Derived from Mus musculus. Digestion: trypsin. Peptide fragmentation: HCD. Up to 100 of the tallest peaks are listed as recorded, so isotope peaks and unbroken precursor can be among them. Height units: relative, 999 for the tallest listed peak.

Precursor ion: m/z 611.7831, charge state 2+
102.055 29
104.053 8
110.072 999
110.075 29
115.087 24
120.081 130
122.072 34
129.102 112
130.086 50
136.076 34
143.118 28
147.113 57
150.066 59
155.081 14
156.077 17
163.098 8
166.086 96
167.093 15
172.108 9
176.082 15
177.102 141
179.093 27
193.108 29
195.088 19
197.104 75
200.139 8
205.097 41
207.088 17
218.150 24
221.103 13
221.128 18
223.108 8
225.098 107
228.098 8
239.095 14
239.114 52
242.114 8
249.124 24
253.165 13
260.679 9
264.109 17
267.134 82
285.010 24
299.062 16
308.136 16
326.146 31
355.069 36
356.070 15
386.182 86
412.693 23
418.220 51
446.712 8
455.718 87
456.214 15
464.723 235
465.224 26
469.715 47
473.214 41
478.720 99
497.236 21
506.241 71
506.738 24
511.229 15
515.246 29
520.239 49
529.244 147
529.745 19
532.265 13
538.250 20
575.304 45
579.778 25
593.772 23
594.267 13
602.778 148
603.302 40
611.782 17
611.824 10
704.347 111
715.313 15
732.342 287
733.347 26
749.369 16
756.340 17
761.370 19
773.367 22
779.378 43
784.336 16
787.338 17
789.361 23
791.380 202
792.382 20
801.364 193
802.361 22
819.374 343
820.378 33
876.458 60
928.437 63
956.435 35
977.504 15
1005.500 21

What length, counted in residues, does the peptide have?
12 residues.

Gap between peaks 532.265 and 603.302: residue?
gap=71.037; residue=alanine (A); residue mass=71.037

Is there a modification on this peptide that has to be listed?
No.

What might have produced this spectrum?
1. GFGRGGAESHTF (almost certain)

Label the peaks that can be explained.
- 166.09: y1
- 267.13: y2
- 205.10: b2
- 418.22: b4
- 532.27: b6
- 603.30: b7
- 732.34: b8
- 819.37: b9
- 956.44: b10
- 478.72: b10^2
- 529.24: b11^2
- 249.12: y2-H2O
- 386.18: y3-H2O
- 473.21: y4-H2O
- 787.34: y8-H2O
- 715.31: b8-NH3
- 801.36: b9-H2O
- 469.72: b10-H2O^2
- 520.24: b11-H2O^2
- 177.10: a2
- 575.30: a7
- 704.35: a8
- 791.38: a9
- 928.44: a10
- 602.78: precursor-H2O^2
- 611.78: precursor^2
- 197.10: int(SH-CO)
- 207.09: int(SH-H2O)
- 221.10: int(HT-H2O)
- 225.10: int(SH)
- 239.11: int(HT)
- 308.14: int(SHT-H2O)
- 326.15: int(SHT)
- 102.06: imm(E)
- 110.07: imm(H)
- 120.08: imm(F)
- 529.75: b11^2 M+1
- 733.35: b8 M+1
- 792.38: a9 M+1
- 802.36: b9-H2O M+1
- 820.38: b9 M+1

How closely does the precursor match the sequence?
The m/z should be 611.7836 in theory, so the error is -0.8 ppm.